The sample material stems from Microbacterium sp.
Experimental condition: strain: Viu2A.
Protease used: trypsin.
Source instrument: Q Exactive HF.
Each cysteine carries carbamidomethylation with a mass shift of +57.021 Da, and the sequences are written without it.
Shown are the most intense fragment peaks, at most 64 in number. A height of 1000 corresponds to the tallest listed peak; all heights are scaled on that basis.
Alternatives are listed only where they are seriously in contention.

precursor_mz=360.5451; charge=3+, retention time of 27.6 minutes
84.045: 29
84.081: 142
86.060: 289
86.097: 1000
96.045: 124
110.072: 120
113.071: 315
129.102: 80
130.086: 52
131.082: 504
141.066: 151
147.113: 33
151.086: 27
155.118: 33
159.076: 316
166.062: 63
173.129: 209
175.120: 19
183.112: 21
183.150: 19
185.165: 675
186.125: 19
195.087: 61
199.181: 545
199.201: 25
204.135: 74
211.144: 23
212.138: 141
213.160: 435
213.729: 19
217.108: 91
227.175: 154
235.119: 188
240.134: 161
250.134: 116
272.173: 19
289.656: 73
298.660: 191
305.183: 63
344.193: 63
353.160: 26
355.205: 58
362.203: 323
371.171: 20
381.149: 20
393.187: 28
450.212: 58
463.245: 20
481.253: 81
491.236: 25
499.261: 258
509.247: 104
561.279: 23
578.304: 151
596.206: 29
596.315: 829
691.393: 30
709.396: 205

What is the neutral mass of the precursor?
Applying (m/z − 1.00728) × 3 yields 1078.613 Da.

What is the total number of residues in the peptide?
11 residues.

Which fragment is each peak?
K-NH3 immonium = 84.081; L/I immonium = 86.097; H immonium = 110.072; y1-H2O = 129.102; y1-NH3 = 130.086; a2 = 131.082; b2-H2O = 141.066; y1 = 147.113; b2 = 159.076; int. LP-CO = 183.150; int. VI-CO = 185.165; y2-H2O = 186.125; int. HG = 195.087; int. IL-CO = 199.181; y2 = 204.135; int. LP = 211.144; int. VI = 213.160; int. IL = 227.175; int. PH = 235.119; b3-H2O = 240.134; y5^2+ = 250.134; y6-H2O^2+ = 289.656; y6^2+ = 298.660; y3 = 305.183; y4-H2O = 344.193; y7^2+ = 355.205; y4 = 362.203; int. PHGT = 393.187; int. PHGTG = 450.212; y5-H2O = 481.253; y5 = 499.261; y6-H2O = 578.304; y6 = 596.315; y7-H2O = 691.393; y7 = 709.396

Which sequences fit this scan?
GTVILPHGTGK (0.99)